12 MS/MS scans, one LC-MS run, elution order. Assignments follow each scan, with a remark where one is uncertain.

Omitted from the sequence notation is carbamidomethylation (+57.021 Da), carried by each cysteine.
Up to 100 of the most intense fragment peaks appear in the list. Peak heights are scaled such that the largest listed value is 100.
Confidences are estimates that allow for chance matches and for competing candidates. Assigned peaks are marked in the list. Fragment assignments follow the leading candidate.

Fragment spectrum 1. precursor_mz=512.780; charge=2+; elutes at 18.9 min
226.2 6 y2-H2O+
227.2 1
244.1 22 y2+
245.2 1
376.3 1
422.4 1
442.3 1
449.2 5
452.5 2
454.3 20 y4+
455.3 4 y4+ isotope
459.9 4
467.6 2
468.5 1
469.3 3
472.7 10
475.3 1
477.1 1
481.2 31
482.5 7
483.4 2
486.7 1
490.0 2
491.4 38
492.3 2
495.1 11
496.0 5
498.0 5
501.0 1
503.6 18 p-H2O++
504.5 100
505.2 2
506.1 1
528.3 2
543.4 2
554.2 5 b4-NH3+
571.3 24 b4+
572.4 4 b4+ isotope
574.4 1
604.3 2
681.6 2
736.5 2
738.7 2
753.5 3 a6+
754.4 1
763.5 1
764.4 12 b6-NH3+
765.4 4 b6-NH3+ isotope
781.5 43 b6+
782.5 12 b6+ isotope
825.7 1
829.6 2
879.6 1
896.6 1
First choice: (+43.01)-RNQEPLPK - 0.60

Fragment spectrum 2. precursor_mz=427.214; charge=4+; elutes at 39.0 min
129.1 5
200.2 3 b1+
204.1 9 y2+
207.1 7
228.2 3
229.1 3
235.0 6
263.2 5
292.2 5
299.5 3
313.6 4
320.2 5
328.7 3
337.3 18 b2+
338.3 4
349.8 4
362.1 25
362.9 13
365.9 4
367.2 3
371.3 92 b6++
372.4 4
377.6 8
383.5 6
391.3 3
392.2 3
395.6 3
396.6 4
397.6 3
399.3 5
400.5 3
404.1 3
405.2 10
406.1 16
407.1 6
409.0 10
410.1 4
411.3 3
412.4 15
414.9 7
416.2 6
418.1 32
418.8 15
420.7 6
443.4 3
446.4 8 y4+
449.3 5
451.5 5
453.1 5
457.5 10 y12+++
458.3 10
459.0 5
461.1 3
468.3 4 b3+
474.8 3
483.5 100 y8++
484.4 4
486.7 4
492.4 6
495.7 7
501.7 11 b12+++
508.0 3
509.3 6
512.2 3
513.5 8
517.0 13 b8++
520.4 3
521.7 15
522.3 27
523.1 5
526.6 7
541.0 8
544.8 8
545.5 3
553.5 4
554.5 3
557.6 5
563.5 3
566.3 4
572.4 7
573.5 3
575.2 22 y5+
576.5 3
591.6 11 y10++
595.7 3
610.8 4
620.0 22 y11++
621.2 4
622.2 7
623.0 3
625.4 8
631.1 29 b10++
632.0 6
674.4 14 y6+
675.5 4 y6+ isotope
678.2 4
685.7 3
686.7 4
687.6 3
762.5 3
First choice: (+43.01)-RHMGTDYKVEIEGK - 0.80

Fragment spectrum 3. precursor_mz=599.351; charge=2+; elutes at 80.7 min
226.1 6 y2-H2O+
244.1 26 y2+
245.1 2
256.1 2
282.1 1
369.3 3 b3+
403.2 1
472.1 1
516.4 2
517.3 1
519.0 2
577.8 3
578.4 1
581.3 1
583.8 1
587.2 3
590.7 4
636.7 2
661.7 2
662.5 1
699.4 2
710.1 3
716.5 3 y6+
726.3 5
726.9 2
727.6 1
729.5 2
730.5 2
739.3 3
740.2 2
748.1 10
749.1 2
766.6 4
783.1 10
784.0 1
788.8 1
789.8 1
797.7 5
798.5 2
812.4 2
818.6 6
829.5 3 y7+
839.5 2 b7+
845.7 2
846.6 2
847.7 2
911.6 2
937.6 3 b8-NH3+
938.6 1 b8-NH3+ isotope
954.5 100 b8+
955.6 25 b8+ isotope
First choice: (+43.01)-VLLLNSRDPK - 0.85

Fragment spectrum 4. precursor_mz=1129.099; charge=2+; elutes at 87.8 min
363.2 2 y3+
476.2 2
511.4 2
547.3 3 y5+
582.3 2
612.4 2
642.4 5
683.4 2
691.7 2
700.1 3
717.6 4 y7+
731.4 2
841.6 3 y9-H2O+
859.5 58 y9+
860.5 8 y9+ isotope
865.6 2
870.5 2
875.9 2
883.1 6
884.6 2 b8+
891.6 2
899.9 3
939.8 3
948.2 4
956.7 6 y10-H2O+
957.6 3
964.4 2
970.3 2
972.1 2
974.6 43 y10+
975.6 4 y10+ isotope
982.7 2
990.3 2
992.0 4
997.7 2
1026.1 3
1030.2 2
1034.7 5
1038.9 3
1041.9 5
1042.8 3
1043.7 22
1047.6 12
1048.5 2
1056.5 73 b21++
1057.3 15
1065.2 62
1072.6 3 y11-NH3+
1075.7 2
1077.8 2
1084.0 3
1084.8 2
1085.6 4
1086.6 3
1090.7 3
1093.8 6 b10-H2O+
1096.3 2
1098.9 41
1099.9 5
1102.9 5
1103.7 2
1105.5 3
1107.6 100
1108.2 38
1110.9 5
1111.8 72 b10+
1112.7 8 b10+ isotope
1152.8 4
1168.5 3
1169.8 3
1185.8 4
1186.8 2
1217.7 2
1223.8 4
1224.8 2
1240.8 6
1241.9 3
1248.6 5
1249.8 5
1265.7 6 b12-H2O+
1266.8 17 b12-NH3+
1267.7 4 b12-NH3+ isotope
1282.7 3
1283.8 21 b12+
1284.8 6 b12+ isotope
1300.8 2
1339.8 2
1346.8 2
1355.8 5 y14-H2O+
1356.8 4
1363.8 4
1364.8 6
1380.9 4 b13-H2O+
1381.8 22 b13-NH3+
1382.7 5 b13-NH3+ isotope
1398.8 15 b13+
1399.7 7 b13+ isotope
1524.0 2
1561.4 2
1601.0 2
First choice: (+43.01)-LSSGLRINRAGDDAAGLAISEK - 0.75

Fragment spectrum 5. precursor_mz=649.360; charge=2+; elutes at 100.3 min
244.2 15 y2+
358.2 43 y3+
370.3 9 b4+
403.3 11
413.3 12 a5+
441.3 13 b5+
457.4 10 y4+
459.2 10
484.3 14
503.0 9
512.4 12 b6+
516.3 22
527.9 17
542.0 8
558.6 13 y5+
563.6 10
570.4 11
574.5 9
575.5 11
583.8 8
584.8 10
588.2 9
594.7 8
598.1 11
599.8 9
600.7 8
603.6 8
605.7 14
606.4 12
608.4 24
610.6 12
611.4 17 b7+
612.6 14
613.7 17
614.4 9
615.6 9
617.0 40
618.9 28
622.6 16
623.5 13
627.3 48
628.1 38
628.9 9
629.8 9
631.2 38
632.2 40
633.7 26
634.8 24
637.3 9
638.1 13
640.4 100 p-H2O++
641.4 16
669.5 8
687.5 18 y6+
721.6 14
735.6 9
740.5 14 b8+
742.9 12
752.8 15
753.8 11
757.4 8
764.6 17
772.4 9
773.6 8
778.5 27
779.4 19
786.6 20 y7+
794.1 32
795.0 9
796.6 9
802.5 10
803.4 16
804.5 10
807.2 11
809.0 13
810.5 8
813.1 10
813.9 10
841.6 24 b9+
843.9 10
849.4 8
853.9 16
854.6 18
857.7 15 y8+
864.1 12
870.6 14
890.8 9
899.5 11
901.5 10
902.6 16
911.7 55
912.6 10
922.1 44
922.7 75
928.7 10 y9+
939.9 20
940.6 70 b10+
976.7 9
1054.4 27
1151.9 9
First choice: (+43.01)-AAALAAVETVNPK - 0.85

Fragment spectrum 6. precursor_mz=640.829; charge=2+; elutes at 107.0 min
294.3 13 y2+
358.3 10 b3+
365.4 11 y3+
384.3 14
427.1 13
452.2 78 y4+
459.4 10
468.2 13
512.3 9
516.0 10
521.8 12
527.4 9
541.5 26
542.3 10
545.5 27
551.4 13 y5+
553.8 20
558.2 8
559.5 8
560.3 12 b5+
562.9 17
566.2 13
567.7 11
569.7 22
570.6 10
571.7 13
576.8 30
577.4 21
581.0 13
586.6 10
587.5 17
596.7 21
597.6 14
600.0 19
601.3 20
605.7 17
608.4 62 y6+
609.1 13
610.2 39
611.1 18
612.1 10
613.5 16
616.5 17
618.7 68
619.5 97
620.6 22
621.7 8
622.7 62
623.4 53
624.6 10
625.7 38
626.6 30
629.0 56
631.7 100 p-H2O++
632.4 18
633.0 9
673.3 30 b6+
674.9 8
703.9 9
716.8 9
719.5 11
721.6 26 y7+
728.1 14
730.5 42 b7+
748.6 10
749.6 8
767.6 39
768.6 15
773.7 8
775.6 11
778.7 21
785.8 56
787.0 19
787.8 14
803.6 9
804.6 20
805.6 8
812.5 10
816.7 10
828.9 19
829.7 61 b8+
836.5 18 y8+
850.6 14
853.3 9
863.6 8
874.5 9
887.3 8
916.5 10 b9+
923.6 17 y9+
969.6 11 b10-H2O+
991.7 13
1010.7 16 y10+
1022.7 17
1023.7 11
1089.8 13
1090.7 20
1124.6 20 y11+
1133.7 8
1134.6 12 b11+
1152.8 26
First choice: (+43.01)-LNSSDLGVSAFK - 0.90

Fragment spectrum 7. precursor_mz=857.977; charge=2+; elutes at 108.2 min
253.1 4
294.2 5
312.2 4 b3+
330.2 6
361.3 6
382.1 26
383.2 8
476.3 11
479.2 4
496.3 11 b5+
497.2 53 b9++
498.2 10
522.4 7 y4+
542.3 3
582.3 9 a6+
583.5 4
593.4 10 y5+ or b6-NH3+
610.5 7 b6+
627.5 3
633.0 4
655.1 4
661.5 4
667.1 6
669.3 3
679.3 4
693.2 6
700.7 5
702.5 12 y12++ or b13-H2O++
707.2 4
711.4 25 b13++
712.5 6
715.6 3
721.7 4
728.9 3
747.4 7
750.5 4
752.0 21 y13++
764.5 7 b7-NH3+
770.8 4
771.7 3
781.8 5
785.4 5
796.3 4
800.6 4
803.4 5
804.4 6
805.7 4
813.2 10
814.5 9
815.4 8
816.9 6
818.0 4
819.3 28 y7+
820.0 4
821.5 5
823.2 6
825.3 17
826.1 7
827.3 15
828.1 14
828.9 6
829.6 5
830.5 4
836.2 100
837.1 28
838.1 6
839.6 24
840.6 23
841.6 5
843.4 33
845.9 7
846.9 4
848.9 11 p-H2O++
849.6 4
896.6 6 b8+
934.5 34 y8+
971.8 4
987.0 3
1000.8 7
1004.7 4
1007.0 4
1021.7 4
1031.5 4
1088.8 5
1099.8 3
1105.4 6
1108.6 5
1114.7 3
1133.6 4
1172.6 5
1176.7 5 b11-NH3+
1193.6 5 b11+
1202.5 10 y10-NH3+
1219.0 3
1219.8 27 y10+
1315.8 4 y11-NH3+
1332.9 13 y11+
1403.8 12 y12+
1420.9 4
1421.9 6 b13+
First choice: VIVAINK(+43.01)DPEADIFK - 0.90

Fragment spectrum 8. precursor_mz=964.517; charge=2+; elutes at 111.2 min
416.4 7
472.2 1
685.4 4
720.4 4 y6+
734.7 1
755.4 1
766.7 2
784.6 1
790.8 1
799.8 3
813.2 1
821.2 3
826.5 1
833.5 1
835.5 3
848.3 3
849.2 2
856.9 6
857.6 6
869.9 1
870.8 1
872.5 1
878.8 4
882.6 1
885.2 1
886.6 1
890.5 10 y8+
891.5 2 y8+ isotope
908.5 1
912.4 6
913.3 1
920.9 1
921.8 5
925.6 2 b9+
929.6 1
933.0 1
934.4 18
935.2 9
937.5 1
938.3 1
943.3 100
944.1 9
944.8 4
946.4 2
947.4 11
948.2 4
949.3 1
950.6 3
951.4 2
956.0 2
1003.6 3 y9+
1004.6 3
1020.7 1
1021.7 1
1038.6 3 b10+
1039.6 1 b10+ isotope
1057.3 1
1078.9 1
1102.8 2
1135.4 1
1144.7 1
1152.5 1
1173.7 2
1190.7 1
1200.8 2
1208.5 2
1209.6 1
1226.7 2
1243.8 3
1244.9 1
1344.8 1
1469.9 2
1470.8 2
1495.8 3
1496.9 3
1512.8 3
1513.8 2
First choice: TNPGLTK(+43.01)AVIGLGWDTNK - 0.25; (+43.01)-TNPGLTKAVIGLGWDTNK - 0.10

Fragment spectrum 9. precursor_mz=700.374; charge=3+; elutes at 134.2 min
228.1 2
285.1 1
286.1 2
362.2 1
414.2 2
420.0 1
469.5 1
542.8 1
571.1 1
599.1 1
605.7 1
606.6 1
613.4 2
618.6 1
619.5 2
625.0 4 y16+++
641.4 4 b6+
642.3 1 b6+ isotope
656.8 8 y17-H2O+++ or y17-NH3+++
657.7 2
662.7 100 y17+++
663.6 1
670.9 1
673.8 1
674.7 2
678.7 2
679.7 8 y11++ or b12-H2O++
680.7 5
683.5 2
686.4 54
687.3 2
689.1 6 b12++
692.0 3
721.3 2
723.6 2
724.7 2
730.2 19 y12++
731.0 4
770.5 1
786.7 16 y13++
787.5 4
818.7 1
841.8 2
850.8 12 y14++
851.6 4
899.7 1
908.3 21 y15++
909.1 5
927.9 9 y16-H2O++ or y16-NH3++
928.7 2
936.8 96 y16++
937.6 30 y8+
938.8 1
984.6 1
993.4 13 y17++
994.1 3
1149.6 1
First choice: (+43.01)-AIGDQLTCIFVDHGLLRK - 0.85

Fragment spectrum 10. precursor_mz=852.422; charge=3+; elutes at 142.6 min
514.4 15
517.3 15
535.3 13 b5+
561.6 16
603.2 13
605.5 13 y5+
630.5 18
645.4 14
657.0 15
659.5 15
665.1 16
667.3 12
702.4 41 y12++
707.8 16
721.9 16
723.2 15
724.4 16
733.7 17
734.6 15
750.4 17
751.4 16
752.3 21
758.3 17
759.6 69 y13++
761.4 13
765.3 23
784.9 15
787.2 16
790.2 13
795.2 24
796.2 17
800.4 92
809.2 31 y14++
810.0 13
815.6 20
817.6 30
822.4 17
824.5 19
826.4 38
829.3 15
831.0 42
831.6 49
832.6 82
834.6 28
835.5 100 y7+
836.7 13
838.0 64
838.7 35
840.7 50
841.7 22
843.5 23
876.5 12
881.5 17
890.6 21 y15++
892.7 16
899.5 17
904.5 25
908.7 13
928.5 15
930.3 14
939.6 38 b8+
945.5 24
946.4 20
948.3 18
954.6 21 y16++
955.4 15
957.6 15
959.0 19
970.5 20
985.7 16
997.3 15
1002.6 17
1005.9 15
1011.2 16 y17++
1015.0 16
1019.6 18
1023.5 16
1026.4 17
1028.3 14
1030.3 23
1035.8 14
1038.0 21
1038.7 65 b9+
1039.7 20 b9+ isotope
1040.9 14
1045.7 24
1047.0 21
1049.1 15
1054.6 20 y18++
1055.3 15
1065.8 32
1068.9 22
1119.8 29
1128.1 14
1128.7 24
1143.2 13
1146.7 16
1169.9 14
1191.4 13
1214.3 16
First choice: (+43.01)-SVAFSLQYVNPEQTLTEEEVTK - 0.85

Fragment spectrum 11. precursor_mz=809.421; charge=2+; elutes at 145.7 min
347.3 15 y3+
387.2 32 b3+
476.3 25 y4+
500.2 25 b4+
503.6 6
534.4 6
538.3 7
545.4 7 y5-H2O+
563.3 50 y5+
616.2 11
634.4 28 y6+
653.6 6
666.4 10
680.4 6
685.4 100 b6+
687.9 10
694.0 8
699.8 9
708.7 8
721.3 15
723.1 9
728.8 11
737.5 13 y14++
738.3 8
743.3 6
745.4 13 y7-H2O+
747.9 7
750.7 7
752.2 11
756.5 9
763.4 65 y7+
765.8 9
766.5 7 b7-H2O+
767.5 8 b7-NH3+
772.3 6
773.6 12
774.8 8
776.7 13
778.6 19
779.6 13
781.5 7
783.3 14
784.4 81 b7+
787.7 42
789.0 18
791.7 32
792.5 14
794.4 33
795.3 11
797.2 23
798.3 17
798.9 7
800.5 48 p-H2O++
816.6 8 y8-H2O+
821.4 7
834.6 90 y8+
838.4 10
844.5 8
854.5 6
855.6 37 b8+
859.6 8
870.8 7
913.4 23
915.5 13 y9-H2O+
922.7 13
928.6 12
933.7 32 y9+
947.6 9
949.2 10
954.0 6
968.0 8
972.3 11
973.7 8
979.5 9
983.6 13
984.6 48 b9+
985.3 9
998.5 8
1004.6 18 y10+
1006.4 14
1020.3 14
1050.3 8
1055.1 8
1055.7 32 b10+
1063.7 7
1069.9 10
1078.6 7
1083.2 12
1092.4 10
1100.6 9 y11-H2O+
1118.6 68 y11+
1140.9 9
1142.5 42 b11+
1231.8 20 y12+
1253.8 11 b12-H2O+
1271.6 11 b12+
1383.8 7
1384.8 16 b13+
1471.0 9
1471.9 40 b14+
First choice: (+43.01)-TELINAVAEASELSK - 0.90

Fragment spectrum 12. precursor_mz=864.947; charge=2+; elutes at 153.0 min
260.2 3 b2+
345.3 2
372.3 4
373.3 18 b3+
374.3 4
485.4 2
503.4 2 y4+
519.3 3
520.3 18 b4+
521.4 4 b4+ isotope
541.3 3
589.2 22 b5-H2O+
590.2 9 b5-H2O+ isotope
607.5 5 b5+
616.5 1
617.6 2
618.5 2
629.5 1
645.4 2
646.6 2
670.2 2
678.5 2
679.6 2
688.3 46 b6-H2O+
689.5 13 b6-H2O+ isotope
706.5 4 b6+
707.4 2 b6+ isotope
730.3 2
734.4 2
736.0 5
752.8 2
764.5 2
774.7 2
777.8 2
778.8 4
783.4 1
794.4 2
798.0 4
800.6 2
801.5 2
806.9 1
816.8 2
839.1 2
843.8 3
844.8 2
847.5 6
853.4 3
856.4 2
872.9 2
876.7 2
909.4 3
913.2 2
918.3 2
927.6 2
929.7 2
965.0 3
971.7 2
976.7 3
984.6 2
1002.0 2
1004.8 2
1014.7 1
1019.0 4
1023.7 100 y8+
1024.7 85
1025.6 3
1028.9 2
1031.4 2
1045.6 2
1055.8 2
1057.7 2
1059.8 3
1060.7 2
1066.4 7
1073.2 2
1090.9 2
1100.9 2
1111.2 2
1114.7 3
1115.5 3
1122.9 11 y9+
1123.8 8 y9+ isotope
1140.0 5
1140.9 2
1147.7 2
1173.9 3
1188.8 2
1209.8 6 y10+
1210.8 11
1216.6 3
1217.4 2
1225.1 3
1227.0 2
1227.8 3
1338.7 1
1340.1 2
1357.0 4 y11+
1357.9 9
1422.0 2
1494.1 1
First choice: (+43.01)-SELFSVPYFIENLK - 0.90

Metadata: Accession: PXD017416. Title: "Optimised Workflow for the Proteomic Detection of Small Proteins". Taxonomy: Bacillus subtilis subsp. subtilis str. 168. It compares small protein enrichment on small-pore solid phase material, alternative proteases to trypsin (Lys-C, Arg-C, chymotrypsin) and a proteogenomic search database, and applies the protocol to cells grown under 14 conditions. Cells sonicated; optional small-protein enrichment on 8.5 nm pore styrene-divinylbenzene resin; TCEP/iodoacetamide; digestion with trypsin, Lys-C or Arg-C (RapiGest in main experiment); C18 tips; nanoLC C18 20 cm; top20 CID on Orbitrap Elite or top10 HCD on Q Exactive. The sample: strain: 168 trp+; material: cells; extract: Lys-C digest; method: LTQ Orbitrap Elite, CID. Protease used: trypsin. The fragments were produced by CID. Fragment tolerance: 0.5 m/z.